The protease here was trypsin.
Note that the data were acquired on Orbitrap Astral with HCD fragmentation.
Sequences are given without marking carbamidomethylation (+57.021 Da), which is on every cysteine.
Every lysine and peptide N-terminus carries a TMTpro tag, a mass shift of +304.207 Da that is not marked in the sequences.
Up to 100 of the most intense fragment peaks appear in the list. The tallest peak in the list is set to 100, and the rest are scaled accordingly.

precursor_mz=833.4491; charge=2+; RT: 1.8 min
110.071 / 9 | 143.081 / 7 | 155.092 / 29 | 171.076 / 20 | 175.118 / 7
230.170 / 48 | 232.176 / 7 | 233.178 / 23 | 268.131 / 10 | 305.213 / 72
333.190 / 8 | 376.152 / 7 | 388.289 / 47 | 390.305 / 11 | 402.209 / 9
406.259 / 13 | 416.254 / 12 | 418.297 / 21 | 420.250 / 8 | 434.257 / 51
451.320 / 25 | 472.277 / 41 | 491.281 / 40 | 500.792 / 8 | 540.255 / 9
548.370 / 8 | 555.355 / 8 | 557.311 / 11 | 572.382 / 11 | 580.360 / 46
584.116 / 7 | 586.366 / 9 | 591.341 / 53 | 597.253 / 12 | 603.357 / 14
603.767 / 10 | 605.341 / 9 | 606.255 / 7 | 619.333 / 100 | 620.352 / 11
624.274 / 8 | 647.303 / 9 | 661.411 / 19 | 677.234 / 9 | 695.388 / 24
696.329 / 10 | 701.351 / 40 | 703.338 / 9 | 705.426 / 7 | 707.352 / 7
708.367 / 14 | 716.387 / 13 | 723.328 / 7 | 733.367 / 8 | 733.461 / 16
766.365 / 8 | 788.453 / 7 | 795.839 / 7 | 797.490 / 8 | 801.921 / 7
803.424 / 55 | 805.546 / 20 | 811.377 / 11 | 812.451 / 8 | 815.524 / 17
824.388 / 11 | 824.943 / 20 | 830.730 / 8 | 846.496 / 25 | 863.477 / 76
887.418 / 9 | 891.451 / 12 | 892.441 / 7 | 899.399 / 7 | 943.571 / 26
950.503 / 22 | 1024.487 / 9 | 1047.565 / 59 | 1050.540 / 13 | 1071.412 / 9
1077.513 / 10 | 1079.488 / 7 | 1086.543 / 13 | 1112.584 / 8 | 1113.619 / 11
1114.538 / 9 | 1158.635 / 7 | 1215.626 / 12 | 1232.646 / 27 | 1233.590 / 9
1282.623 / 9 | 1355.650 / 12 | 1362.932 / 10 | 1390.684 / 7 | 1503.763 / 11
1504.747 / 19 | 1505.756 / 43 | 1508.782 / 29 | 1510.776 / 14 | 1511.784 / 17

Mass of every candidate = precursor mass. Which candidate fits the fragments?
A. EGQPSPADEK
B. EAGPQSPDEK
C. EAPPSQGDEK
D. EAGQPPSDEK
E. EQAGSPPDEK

A
Ion types: b and y; matched: 13 for A, 6 for B, 6 for C, 6 for D and 6 for E.

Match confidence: 99%
Fragment matches: b3 (619.333), y5 (863.477), cleaved tag (305.213), y7 (1047.565), b5 (803.424), a3 (591.341), b1 (434.257), y2 (580.360), b2 (491.281), y9 (1232.646), y1 (451.320), y3 (695.388), y6 (950.503), precursor-17^2+ (824.943), a1 (406.259), b8 (1086.543), b4 (716.387), internal-PSPADE (597.253), y9-17 (1215.626)